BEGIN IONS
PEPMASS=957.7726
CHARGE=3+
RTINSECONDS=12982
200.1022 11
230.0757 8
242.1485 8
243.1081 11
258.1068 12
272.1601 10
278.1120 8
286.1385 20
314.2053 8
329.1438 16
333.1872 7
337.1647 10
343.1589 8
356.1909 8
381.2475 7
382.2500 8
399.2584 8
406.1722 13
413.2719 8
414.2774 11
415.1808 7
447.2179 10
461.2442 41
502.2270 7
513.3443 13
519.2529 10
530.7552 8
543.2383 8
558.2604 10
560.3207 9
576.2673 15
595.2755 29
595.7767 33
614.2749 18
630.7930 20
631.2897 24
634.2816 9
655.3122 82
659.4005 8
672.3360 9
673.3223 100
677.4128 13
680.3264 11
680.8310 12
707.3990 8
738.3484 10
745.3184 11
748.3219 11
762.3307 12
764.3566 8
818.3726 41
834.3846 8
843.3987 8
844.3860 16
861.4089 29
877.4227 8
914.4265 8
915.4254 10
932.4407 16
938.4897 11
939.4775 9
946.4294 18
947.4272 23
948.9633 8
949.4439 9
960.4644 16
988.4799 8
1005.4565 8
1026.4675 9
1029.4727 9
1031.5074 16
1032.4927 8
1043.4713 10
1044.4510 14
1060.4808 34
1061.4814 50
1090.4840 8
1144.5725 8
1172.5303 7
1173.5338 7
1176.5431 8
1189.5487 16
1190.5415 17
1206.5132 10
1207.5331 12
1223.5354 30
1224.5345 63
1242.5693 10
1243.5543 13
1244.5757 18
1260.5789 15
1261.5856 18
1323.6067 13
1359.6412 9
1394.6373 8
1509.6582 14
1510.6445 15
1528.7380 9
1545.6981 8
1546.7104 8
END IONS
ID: unassigned

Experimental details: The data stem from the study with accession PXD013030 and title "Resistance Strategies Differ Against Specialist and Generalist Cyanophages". Protein cleavage by trypsin. The measurements used Q Exactive as the mass spectrometer and HCD for fragmentation.